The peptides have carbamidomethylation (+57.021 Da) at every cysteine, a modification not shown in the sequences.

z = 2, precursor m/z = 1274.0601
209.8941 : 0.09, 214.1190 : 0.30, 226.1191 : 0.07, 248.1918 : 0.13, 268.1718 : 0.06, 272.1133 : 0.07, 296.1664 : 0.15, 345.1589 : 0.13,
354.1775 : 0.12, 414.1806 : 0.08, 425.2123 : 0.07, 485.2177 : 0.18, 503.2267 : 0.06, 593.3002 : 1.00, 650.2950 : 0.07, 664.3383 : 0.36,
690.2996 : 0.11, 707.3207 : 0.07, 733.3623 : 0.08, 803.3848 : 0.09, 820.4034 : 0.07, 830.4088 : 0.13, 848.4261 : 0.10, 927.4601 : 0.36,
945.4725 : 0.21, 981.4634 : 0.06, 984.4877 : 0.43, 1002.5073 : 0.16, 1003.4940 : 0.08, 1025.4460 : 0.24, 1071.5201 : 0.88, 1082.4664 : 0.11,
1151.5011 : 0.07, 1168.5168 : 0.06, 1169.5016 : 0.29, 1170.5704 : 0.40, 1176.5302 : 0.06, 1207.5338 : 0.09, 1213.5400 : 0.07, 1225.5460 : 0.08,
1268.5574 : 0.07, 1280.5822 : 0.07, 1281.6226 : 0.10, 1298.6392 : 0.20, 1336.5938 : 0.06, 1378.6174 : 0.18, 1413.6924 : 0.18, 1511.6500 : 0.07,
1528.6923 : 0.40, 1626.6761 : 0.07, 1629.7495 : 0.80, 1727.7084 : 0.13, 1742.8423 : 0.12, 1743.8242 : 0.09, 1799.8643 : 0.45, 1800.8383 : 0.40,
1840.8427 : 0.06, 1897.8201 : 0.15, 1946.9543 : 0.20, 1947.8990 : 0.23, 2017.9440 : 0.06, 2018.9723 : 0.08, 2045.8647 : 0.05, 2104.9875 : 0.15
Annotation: 296.1664 -> y2, 425.2123 -> y3, 593.3002 -> y5, 664.3383 -> y6, 1025.4460 -> y9, 1082.4664 -> y10, 1169.5016 -> y11, 1268.5574 -> y12, 1511.6500 -> y14, 1626.6761 -> y15, 1727.7084 -> y16, 1897.8201 -> y18, 214.1190 -> b2, 345.1589 -> b3, 503.2267 -> b5, 650.2950 -> b6, 707.3207 -> b7, 820.4034 -> b8, 1151.5011 -> b11, 1378.6174 -> b13, 733.3623 -> y7-H3PO4, 830.4088 -> y8-H3PO4, 927.4601 -> y9-H3PO4, 984.4877 -> y10-H3PO4, 1071.5201 -> y11-H3PO4, 1170.5704 -> y12-H3PO4, 1298.6392 -> y13-H3PO4, 1413.6924 -> y14-H3PO4, 1528.6923 -> y15-H3PO4, 1629.7495 -> y16-H3PO4, 1742.8423 -> y17-H3PO4, 1799.8643 -> y18-H3PO4, 1946.9543 -> y19-H3PO4, 2017.9440 -> y20-H3PO4, 2104.9875 -> y21-H3PO4, 414.1806 -> b4-H2O, 485.2177 -> b5-H2O, 690.2996 -> b7-NH3, 803.3848 -> b8-NH3
Ranking:
#1 NVMSAFGLTDDQVSGPPS[Phospho]APAEDR[Label:13C(6)], probability 99%
Elemental formula: C97[13C]6H162N29O42PS
Calculated mass: 2546.1092 Da
Explained intensity: 77%
From protein: Protein TFG (TFG, Q92734)
Location: 180-203
Measured neutral mass: 2546.106 Da
Stretches of unproven order: N1-V2, S4-A5, P16-S18, P20-A21, D23-R24

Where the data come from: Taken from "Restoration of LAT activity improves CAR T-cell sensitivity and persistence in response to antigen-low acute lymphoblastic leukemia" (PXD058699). Species: Homo sapiens. Protein digestion was performed with trypsin. Note that the instrument was Q Exactive HF-X. Fragments with a clear isotope pattern were recalculated as singly charged ions.